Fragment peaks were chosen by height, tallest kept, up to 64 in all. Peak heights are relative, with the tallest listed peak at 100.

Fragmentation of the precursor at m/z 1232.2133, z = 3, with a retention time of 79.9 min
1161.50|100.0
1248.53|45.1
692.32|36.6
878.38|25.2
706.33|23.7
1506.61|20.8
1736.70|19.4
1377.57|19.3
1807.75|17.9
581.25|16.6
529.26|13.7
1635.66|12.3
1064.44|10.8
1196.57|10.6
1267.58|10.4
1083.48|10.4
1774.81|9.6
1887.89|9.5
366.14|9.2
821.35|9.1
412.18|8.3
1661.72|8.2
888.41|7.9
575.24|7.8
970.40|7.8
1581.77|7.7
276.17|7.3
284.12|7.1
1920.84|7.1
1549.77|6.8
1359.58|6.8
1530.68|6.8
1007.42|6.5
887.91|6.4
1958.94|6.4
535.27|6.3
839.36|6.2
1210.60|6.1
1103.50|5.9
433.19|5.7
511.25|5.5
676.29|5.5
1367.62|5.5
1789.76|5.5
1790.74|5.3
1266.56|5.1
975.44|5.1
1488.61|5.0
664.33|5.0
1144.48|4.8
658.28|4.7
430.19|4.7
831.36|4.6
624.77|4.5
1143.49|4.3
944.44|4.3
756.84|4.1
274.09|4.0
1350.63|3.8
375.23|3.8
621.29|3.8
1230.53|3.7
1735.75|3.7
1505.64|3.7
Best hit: ADDKVYPGEQYTYMLLATEEQ[Deamidated]SPGEGDGNC[Carbamidomethyl]VTR 99%
Chemical formula: C156H236N40O60S2; Monoisotopic mass: 3693.6087 Da; Cleavages seen: 25 of 32; Source protein: Ceruloplasmin (CP, P00450); Species: Homo sapiens; Neutral mass: 3693.618 Da; Residues whose order the peaks leave open: A1-K4, P7-E9, G28-N29, T32-R33
Peak assignments: 1161.50 (y11); 1248.53 (y12); 692.32 (b6); 878.38 (y8); 706.33 (y6); 1506.61 (y14); 1736.70 (y16); 1377.57 (y13); 1807.75 (y17); 581.25 (y11++); 529.26 (b5); 1635.66 (y15); 1064.44 (y10); 1774.81 (b15); 1887.89 (b16); 821.35 (y7); 412.18 (b4-H2O); 1661.72 (b14); 888.41 (b15++ M+1); 575.24 (internal PGEQY); 276.17 (y2); 284.12 (internal PGE); 1920.84 (y18); 1530.68 (b13); 1007.42 (y9); 887.91 (b15++); 1958.94 (b17); 535.27 (y4); 1103.50 (b10); 511.25 (b5-H2O); 1367.62 (b12); 1266.56 (b11); 975.44 (b9); 1488.61 (y14-H2O); 664.33 (a6); 1144.48 (y11-NH3); 430.19 (b4); 831.36 (b14++); 624.77 (y12++); 1143.49 (y11-H2O); 944.44 (b16++); 756.84 (b13-H2O++); 375.23 (y3)

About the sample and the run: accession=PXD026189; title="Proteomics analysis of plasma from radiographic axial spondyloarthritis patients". The sample was taken from Homo sapiens. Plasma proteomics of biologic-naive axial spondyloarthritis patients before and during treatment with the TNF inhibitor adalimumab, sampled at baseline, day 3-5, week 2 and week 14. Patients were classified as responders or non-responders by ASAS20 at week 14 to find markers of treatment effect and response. Sample conditions: material: depleted plasma; treatment: adalimumab; clinical group: axial spondyloarthritis, non-responder. Proteolysis was carried out with trypsin. For these measurements the instrument was Q Exactive HF.